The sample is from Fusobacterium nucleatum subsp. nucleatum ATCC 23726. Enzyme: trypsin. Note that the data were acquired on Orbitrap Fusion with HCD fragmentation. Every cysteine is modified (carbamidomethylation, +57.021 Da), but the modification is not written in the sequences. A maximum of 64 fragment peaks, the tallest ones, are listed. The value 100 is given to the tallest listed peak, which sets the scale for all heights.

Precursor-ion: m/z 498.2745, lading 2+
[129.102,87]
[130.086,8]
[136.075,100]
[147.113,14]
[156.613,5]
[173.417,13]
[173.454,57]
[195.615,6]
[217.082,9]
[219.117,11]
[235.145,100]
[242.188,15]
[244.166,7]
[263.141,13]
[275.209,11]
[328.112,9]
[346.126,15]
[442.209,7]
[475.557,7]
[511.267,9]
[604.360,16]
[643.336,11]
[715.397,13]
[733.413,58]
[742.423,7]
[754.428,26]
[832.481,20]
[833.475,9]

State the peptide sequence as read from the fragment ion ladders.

Taking the precursor at m/z 498.2745 with its charge of 2+, we get a neutral mass of 994.534 Da.

y series from the C-terminal end, starting value H2O + H+ (19.018):
y1 147.113: +128.095 = K
y2 275.209: +128.096 = K
y ion 604.360: +329.151 = residues not identified by this step
y ion 733.413: +129.053 = E
y ion 832.481: +99.068 = V
From the end of the y ladder to the whole peptide (MH+): 163.06 = Y

Reading, N- to C-terminus: YVE<gap 329.151>KK (unresolved stretches are given as masses).

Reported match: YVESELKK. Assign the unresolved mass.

SEL accounts for the 329.151 gap (calc. 329.159).
Peptide mass: 994.534 Da (calculated).

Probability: 98%
Peak annotations: y1 at 147.113 | y2 at 275.209 | y5 at 604.360 | y6 at 733.413 | y7 at 832.481 | b2 at 263.141 | y1-H2O at 129.102 | y1-NH3 at 130.086 | y6-H2O at 715.397 | a2 at 235.145 | ES internal at 217.082 | LK internal at 242.188 | ESE internal at 346.126 | imm Y at 136.075